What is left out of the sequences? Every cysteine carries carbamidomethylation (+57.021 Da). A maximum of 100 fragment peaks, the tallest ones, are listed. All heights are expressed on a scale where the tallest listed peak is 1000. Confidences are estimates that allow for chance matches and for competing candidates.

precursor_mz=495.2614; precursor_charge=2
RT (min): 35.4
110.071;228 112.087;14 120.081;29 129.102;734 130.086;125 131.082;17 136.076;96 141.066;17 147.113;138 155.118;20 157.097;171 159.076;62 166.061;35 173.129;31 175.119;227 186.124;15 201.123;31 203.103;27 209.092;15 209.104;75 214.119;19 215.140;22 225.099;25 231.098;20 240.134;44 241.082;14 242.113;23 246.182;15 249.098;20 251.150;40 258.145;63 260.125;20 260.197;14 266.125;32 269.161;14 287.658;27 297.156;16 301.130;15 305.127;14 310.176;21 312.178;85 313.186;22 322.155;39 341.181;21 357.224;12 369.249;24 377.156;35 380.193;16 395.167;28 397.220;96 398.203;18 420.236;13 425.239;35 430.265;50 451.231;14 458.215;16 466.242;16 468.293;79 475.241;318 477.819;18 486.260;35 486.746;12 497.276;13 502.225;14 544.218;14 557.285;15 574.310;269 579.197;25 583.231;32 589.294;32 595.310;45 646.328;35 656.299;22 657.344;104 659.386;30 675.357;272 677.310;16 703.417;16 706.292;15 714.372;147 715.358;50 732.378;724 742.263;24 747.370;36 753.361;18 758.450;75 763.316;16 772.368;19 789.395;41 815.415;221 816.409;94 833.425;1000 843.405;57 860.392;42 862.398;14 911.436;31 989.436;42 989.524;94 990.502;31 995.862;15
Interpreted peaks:
y1 +R 175.12
y2 +H 312.18
y3 +Y 475.24
y4 +V 574.31
y4^2 287.66
y5 +T 675.36
y6 +G 732.38
y7 +T 833.43
b2 +GV 157.10
b3 +T 258.15
y3-NH3 458.22
y4-NH3 557.29
y5-H2O 657.34
y6-H2O 714.37
y6-NH3 715.36
b3-H2O 240.13
b4-H2O 297.16
b5-H2O 398.20
b6-H2O 497.28
a2 129.10
parent-H2O^2 486.26
parent-NH3^2 486.75
int(TG-CO) 131.08
int(TG-H2O) 141.07
int(TG) 159.08
int(VT-CO) 173.13
int(VT) 201.12
int(TGT-H2O) 242.11
int(TGT) 260.13
int(YH) 301.13
H immonium 110.07
R-NH3 immonium 112.09
Y immonium 136.08
Best hit: GVTGTVYHR (99%)
Formula: C43H68N14O13
Calculated monoisotopic mass: 988.5090 Da
Error: -0.8 ppm
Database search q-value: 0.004
Observed mass: 988.508 Da
Order taken from the database: G1-V2

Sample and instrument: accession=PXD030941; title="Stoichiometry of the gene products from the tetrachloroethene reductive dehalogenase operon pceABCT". Proteins were cut into peptides with trypsin. Note that the instrument was Orbitrap Exploris 480.